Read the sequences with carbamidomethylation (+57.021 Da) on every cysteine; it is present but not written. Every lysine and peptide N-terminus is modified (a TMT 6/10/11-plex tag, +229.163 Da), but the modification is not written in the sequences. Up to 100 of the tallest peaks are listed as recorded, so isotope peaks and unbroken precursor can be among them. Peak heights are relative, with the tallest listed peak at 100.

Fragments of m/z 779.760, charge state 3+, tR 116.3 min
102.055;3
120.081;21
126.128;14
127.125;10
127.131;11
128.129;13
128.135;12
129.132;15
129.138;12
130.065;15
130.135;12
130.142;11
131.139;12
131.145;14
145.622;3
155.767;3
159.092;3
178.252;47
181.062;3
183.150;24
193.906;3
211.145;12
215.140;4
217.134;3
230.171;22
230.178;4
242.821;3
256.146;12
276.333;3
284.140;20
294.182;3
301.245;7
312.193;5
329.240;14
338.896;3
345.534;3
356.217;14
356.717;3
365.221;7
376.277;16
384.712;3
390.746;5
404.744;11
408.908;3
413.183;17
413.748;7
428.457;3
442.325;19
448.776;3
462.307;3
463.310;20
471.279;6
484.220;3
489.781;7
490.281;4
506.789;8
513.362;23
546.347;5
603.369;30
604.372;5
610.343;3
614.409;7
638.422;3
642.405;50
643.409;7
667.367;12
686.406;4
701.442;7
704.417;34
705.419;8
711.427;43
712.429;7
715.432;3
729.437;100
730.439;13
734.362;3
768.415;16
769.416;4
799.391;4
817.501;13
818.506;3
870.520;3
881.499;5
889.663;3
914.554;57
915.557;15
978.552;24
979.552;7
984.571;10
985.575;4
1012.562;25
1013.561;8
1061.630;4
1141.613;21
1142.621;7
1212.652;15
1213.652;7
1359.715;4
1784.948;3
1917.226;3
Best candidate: VLAESPWEAFPLTGM[+15.9949]SK [0.99]
Molecular formula: C102[13C]8H171N21[15N]2O30S; From protein: Peptidase M24 (Dhaf_2855, B8FXF9); Position in protein: 65-81; Measured neutral mass: 2336.258 Da; Stretches of unproven order: P6-W7
Assigned peaks:
immonium E 102.055
immonium F 120.081
reporter 126.128
reporter 127.125
reporter 127.131
reporter 128.129
reporter 128.135
reporter 129.132
reporter 129.138
reporter 130.135
reporter 130.142
reporter 131.139
reporter 131.145
immonium W 159.092
internal PL-CO 183.150
internal PL 211.145
internal LT 215.140
tag ion 230.171
internal PW-CO 256.146
internal PW 284.140
internal PLT-H2O 294.182
a_1 301.245
internal PLT 312.193
b_1 329.240
y_1 376.277
y_5++ 384.712
internal PWE 413.183
b_2 442.325
y_2 463.310
internal PWEA 484.220
y_7++ 489.781
y_7++ iso1 490.281
b_3 513.362
y_3-CH4SO 546.347
y_4-CH4SO 603.369
y_4-CH4SO iso1 604.372
y_3 610.343
a_4 614.409
b_4 642.405
b_4 iso1 643.409
y_4 667.367
a_5 701.442
y_5-CH4SO 704.417
y_5-CH4SO iso1 705.419
b_5-H2O 711.427
b_5-H2O iso1 712.429
b_5 729.437
b_5 iso1 730.439
y_5 768.415
y_5 iso1 769.416
y_6-CH4SO 817.501
y_6-CH4SO iso1 818.506
y_6 881.499
y_7-CH4SO 914.554
y_7-CH4SO iso1 915.557
y_7 978.552
y_7 iso1 979.552
a_7 984.571
a_7 iso1 985.575
b_7 1012.562
b_7 iso1 1013.561
y_8-CH4SO 1061.630
b_8 1141.613
b_8 iso1 1142.621
b_9 1212.652
b_9 iso1 1213.652
b_10 1359.715

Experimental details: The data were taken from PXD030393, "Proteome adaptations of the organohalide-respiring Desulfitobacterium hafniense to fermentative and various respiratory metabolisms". Sample: Desulfitobacterium hafniense DCB-2. Recorded for this sample: strain: DCB-2; material: cells; extract: OFF-Gel peptide fraction; fraction: 02. The digest was prepared with trypsin. Acquisition details: instrument Orbitrap Fusion Lumos, fragmentation HCD.